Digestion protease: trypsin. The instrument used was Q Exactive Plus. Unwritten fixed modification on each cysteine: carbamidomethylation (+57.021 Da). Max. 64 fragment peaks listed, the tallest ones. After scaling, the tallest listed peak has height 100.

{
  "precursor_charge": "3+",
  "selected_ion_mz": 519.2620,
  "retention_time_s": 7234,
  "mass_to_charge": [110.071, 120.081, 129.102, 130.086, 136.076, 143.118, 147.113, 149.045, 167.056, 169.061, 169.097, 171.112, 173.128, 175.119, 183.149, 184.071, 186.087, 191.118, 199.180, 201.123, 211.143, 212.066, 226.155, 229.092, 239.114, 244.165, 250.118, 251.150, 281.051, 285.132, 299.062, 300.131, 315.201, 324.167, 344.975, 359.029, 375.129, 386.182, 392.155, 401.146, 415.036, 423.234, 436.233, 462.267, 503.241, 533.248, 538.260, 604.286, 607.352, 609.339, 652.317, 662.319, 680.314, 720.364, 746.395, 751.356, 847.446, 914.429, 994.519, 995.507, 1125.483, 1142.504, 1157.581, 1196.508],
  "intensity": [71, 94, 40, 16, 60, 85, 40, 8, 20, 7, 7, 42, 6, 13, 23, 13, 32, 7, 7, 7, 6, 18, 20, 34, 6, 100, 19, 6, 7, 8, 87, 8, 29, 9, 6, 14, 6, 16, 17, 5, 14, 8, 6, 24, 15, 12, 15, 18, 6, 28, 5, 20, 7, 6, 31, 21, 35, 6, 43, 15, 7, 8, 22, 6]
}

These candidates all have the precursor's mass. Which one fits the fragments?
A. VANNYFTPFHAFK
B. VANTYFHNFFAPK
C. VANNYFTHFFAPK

Select C (VANNYFTHFFAPK). Match counts for b and y ions: 6 for A, 6 for B and 10 for C.

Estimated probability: 99%
Explained peaks: y2 at 244.17; imm(F) at 120.08; a2 at 143.12; imm(H) at 110.07; imm(Y) at 136.08; y8 at 994.52; b2 at 171.11; y1-H2O at 129.10; y1 at 147.11; y7 at 847.45; internal NN at 229.09; internal AN at 186.09; y6 at 746.40; y3 at 315.20; y5 at 609.34; y4 at 462.27; y9 at 1157.58; y2-H2O at 226.16; internal NNY at 392.16; internal FTH at 386.18; y1-NH3 at 130.09; internal HFFA at 503.24; internal FTHF at 533.25; internal ANN at 300.13; internal HF at 285.13; internal AP at 169.10; internal TH at 239.11